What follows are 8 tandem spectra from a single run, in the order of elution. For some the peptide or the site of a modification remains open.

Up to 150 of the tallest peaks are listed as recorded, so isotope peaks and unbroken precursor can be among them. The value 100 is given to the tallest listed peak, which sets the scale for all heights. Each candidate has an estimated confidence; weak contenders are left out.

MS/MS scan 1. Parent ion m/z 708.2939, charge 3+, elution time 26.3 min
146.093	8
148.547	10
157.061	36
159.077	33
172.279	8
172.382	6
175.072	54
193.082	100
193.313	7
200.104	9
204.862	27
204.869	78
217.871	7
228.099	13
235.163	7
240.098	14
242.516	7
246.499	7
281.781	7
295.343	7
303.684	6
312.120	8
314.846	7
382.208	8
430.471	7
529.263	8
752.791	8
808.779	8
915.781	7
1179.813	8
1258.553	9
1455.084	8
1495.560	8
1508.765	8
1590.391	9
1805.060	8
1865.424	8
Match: KAAEEM[+15.9949]M[+15.9949]NDAHDEVQQASS
Chance of being right: 60%
Other candidates: something unlisted (prob. 40%)
Fragment assignments: 175.072 (y2-H2O+), 193.082 (y2+), 382.208 (b4-H2O+), 529.263 (b5+), 752.791 (b13++)

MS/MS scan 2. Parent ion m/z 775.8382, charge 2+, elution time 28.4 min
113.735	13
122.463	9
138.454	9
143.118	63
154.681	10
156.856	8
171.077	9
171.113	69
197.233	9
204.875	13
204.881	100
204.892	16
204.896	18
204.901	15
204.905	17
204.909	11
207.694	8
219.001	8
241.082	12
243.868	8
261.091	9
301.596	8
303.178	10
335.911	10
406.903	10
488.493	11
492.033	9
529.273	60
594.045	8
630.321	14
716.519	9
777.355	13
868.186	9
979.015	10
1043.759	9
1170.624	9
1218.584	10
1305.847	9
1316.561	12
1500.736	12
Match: AVEEEDTM[+15.9949]TPEQR
Chance of being right: 90%
Mass error: +3.4 ppm | Bond coverage: 4 of 12
Fragment assignments: 143.118 (a2+), 171.113 (b2+), 303.178 (y2+), 529.273 (y4+), 630.321 (y5+), 1316.561 (y11-CH4SO+)

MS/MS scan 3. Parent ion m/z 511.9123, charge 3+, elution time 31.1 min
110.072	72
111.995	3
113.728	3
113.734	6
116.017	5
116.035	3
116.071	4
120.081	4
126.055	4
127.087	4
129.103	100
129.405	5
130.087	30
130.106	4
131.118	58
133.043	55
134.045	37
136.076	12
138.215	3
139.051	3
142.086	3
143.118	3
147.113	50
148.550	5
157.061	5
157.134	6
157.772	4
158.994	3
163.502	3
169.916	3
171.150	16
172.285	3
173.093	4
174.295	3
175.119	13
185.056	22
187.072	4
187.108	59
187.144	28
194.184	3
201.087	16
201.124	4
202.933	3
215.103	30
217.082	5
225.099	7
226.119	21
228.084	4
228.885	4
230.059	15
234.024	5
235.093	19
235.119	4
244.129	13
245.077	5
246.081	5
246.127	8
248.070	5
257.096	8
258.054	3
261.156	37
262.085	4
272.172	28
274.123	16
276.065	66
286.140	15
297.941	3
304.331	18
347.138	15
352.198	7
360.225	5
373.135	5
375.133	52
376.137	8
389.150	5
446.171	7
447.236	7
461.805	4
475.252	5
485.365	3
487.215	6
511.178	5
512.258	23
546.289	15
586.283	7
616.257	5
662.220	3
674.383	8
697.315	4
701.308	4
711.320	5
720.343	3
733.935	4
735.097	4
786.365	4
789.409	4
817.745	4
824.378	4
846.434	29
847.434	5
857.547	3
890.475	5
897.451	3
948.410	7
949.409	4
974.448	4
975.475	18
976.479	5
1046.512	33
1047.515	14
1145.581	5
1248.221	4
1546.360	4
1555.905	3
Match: IC[+57.0215]DVAEGDKADVNK
Chance of being right: 99%
Mass error: +0.7 ppm | Bond coverage: 12 of 13
Fragment assignments: 129.103 (y1-H2O+), 130.087 (y1-NH3+), 130.106 (y1-H2O+ 13C), 133.043 (imm. C(cam)), 147.113 (y1+), 244.129 (y2-NH3+), 246.127 (a2+), 261.156 (y2+), 274.123 (b2+), 286.140 (internal DVA), 360.225 (y3+), 373.135 (internal AEGD), 375.133 (internal C[+57.0215]DV), 376.137 (internal C[+57.0215]DV 13C), 389.150 (b3+), 446.171 (internal C[+57.0215]DVA), 475.252 (y4+), 546.289 (y5+), 674.383 (y6+), 789.409 (y7+), 846.434 (y8+), 847.434 (y8+ 13C), 975.475 (y9+), 976.479 (y9+ 13C), 1046.512 (y10+), 1047.515 (y10+ 13C), 1145.581 (y11+)

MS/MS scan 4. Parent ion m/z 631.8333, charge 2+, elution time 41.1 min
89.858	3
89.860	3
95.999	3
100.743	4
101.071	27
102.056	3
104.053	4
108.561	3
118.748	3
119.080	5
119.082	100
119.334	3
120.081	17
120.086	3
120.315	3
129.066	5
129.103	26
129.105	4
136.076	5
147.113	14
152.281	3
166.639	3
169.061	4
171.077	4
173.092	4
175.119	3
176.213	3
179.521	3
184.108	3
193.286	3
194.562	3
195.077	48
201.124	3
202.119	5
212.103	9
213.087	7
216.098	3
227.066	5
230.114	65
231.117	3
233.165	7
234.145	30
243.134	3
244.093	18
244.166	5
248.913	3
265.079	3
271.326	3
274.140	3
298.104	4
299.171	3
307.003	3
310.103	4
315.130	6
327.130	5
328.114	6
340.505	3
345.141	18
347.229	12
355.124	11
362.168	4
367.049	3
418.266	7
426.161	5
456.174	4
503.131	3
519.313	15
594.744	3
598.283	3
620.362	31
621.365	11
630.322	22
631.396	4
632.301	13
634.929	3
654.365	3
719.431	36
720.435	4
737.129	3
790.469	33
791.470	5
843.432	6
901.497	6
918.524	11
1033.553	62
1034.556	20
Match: TQDQAVTTALSK
Chance of being right: 99%
Mass error: +0.5 ppm | Bond coverage: 10 of 11
Fragment assignments: 101.071 (imm. Q), 129.103 (y1-H2O+), 147.113 (y1+), 173.092 (internal TA), 201.124 (internal VT), 202.119 (a2+), 212.103 (b2-H2O+), 213.087 (b2-NH3+), 216.098 (internal QD-CO), 230.114 (b2+), 231.117 (b2+ 13C), 234.145 (y2+), 244.093 (internal QD), 274.140 (internal TTA), 299.171 (internal QAV), 315.130 (internal DQA), 327.130 (b3-H2O+), 328.114 (b3-NH3+), 345.141 (b3+), 347.229 (y3+), 418.266 (y4+), 456.174 (b4-NH3+), 519.313 (y5+), 620.362 (y6+), 621.365 (y6+ 13C), 719.431 (y7+), 720.435 (y7+ 13C), 790.469 (y8+), 791.470 (y8+ 13C), 901.497 (y9-NH3+), 918.524 (y9+), 1033.553 (y10+), 1034.556 (y10+ 13C)

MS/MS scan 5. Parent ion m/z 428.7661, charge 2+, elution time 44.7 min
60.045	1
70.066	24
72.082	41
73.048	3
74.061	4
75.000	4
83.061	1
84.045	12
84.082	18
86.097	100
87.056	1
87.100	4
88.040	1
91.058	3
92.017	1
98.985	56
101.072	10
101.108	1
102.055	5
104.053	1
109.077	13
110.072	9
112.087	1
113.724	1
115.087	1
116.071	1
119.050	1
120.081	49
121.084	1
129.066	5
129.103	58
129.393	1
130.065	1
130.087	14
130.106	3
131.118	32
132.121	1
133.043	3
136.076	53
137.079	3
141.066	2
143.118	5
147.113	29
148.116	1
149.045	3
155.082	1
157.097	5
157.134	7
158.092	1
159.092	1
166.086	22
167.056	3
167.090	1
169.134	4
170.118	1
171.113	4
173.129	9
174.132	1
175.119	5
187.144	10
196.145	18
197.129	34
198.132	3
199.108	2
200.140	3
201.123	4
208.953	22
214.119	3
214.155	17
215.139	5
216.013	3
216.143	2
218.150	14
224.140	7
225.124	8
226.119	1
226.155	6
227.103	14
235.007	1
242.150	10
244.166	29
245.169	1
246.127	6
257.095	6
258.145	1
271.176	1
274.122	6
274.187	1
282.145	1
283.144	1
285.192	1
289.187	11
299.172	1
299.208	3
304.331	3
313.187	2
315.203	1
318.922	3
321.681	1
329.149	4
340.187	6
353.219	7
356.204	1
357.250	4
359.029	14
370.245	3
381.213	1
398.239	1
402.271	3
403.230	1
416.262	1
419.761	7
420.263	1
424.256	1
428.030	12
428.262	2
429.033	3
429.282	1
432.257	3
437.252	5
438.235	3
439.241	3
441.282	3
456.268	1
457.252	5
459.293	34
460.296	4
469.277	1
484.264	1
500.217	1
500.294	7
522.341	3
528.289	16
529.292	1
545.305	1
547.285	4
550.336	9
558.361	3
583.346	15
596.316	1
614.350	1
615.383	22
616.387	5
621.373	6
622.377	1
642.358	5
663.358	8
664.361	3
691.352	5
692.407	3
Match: QLGVGLAAK
Chance of being right: 99%
Mass error: -0.2 ppm | Bond coverage: 7 of 8
Fragment assignments: 72.082 (imm. V), 84.045 (imm. Q-NH3), 84.082 (imm. K-NH3), 86.097 (imm. L/I), 87.100 (imm. L/I 13C), 101.072 (a1+), 101.108 (imm. K), 129.103 (y1-H2O+), 130.087 (y1-NH3+), 147.113 (y1+), 148.116 (y1+ 13C), 200.140 (y2-H2O+), 201.123 (y2-NH3+), 214.119 (internal GVG), 214.155 (a2+), 218.150 (y2+), 224.140 (b2-H2O+), 225.124 (b2-NH3+), 242.150 (b2+), 271.176 (a3+), 282.145 (b3-NH3+), 289.187 (y3+), 299.172 (b3+), 313.187 (internal GLAA), 370.245 (a4+), 381.213 (b4-NH3+), 398.239 (b4+), 402.271 (y4+), 419.761 (precursor-H2O++), 420.263 (precursor-H2O++ 13C), 437.252 (b5-H2O+), 438.235 (b5-NH3+), 459.293 (y5+), 460.296 (y5+ 13C), 550.336 (b6-H2O+), 558.361 (y6+), 615.383 (y7+), 616.387 (y7+ 13C), 621.373 (b7-H2O+), 622.377 (b7-H2O+ 13C), 692.407 (b8-H2O+)

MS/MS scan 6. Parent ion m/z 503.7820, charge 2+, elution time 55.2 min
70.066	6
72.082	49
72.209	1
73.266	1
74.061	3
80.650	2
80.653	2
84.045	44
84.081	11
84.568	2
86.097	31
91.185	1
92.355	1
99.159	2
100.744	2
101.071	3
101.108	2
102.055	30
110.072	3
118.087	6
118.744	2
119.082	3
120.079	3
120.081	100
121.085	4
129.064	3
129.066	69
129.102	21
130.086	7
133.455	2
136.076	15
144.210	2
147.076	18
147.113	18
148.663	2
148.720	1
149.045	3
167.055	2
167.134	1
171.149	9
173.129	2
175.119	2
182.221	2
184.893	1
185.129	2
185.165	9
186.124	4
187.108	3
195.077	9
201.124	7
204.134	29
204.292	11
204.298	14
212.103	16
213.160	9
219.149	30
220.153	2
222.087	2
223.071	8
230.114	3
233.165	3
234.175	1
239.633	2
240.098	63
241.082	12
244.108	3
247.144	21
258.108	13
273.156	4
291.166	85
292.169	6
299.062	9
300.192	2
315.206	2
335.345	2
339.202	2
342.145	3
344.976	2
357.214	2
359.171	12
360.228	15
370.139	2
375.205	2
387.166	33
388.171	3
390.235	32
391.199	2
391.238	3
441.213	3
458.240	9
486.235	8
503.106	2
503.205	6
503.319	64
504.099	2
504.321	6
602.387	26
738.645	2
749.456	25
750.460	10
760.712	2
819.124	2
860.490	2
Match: EQFVLVSGK
Chance of being right: 99%
Mass error: -0.0 ppm | Bond coverage: 6 of 8
Fragment assignments: 72.082 (imm. V), 84.045 (imm. E-H2O), 84.081 (imm. K-NH3), 86.097 (imm. L/I), 101.071 (imm. Q), 101.108 (imm. K), 102.055 (a1+), 120.081 (imm. F), 121.085 (imm. F 13C), 129.102 (y1-H2O+), 130.086 (y1-NH3+), 147.113 (y1+), 185.165 (internal VL-CO), 186.124 (y2-H2O+), 187.108 (y2-NH3+), 204.134 (y2+), 213.160 (internal VL), 219.149 (internal FV-CO), 220.153 (internal FV-CO 13C), 230.114 (a2+), 240.098 (b2-H2O+), 241.082 (b2-NH3+), 247.144 (internal FV), 258.108 (b2+), 273.156 (y3-H2O+), 291.166 (y3+), 292.169 (y3+ 13C), 300.192 (internal LVS), 357.214 (internal LVSG), 360.228 (internal FVL), 375.205 (internal QFV), 387.166 (b3-H2O+), 388.171 (b3-H2O+ 13C), 390.235 (y4+), 391.238 (y4+ 13C), 486.235 (b4-H2O+), 602.387 (y6+), 749.456 (y7+), 750.460 (y7+ 13C), 860.490 (y8-NH3+)

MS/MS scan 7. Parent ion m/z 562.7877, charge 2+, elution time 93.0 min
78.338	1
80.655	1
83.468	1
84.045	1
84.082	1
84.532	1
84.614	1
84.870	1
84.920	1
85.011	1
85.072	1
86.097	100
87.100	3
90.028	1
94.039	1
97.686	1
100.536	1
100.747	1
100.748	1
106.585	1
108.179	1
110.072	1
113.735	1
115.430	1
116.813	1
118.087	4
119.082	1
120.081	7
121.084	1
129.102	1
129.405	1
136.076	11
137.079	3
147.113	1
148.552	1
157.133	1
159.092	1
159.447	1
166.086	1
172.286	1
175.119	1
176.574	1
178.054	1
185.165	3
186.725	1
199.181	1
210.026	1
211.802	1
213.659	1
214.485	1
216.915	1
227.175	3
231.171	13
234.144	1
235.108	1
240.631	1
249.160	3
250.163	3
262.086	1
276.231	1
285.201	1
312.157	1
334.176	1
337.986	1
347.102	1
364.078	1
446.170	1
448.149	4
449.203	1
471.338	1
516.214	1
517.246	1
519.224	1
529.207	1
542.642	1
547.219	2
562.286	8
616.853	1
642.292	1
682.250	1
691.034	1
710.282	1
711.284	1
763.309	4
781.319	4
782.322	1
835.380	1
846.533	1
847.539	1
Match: TC[+57.0215]ADVYALIV
Chance of being right: 50%
Other candidates: TC[+57.0215]ADVYALLV (prob. 50%)
Mass alone cannot separate the I and L versions.
Fragment assignments (first sequence): 86.097 (imm. L/I), 87.100 (imm. L/I 13C), 118.087 (y1+), 136.076 (imm. Y), 137.079 (imm. Y 13C), 199.181 (internal LI-CO), 227.175 (internal LI), 231.171 (y2+), 235.108 (internal YA), 262.086 (b2+), 334.176 (internal VYA), 347.102 (internal C[+57.0215]AD), 446.170 (internal C[+57.0215]ADV), 448.149 (b4+), 449.203 (internal ADVY), 519.224 (a5+), 529.207 (b5-H2O+), 547.219 (b5+), 710.282 (b6+), 711.284 (b6+ 13C), 763.309 (b7-H2O+), 781.319 (b7+), 782.322 (b7+ 13C)

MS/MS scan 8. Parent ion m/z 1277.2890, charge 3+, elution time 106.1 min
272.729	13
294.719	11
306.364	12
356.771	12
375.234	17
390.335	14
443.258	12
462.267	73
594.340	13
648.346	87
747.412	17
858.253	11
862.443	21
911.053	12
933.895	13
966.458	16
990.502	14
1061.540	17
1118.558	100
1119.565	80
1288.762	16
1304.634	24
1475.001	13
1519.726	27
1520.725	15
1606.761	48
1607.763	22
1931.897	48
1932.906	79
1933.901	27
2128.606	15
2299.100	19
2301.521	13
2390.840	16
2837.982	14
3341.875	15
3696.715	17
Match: SNGLGPVLSGNTAFPVINC[+57.0215]PPMSSQWGAQDVWSSLR
Chance of being right: 90%
Mass error: +2.6 ppm | Bond coverage: 12 of 35
Fragment assignments: 375.234 (y3+), 462.267 (y4+), 648.346 (y5+), 747.412 (y6+), 862.443 (y7+), 966.458 (y17++), 990.502 (y8+), 1061.540 (y9+), 1118.558 (y10+), 1119.565 (y10+ 13C), 1304.634 (y11+), 1519.726 (y13+), 1520.725 (y13+ 13C), 1606.761 (y14+), 1607.763 (y14+ 13C), 1931.897 (y17+), 1932.906 (y17+ 13C), 1933.901 (y17+ 13C2)

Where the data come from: Proteolytic enzyme: trypsin. Recorded on Q Exactive.